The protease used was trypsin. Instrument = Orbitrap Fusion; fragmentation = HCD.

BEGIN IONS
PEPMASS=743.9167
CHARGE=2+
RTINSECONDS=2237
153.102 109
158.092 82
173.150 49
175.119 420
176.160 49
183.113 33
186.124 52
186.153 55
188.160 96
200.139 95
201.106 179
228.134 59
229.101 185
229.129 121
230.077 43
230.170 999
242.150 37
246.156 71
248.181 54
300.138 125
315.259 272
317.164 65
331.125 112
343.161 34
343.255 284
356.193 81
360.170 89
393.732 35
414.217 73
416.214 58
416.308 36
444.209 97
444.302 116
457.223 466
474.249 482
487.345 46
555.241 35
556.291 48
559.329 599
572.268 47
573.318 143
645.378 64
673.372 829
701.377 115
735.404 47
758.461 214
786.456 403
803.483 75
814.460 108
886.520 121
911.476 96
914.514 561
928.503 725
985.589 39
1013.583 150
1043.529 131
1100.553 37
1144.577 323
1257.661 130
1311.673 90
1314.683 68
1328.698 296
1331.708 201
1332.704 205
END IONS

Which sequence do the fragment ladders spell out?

The precursor at m/z 743.9167, charge 2+, has a neutral mass of 1485.819 Da.

y-ion ladder, read starting at the C-terminus, from H2O plus a proton (19.018):
y1 175.119: +156.101 = R
y2 246.156: +71.037 = A
y4 474.249: +228.093 = possibly D + L/I, or E + V, or M + P, or N + N
y5 573.318: +99.069 = V
y6 701.377: +128.059 = Q
y7 814.460: +113.083 = L/I
y8 928.503: +114.043 = N
y9 1043.529: +115.026 = D
y10 1144.577: +101.048 = T
Difference between MH+ and the last y ion: 342.25 = L/I with the terminal +229.16

b ladder (N-terminus first), start = proton (1.007):
b1 343.255: +342.248 = L/I with the terminal +229.16
b2 444.302: +101.047 = T
b3 559.329: +115.027 = D
b4 673.372: +114.043 = N
b5 786.456: +113.084 = L/I
b6 914.514: +128.058 = Q
b7 1013.583: +99.069 = V

Result: [+229.1629]-LTDNLQV<gap 228.093>AR, incomplete where a mass is shown. I and L are not distinguished.

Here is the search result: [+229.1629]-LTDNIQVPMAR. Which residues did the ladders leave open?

The gap of 228.093 is PM, calculated 228.093.
Peptide mass: 1485.818 Da (calculated).

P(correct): 99%
Peak assignments:
158.092 → y(1)-NH3
175.119 → y(1)
200.139 → internal NI-CO
201.106 → internal PM-CO
228.134 → internal NI
229.101 → internal PM
229.129 → y(2)-NH3
230.077 → internal DN
230.170 → tag ion
242.150 → internal IQ
246.156 → y(2)
300.138 → internal PMA
315.259 → a(1)
331.125 → internal TDN
343.161 → internal DNI
343.255 → b(1)
356.193 → internal NIQ
360.170 → y(3)-NH3
416.308 → a(2)
444.209 → internal TDNI
444.302 → b(2)
457.223 → y(4)-NH3
474.249 → y(4)
556.291 → y(5)-NH3
559.329 → b(3)
573.318 → y(5)
645.378 → a(4)
673.372 → b(4)
701.377 → y(6)
735.404 → prec-NH3(2+)
758.461 → a(5)
786.456 → b(5)
814.460 → y(7)
886.520 → a(6)
911.476 → y(8)-NH3
914.514 → b(6)
928.503 → y(8)
985.589 → a(7)
1013.583 → b(7)
1043.529 → y(9)
1144.577 → y(10)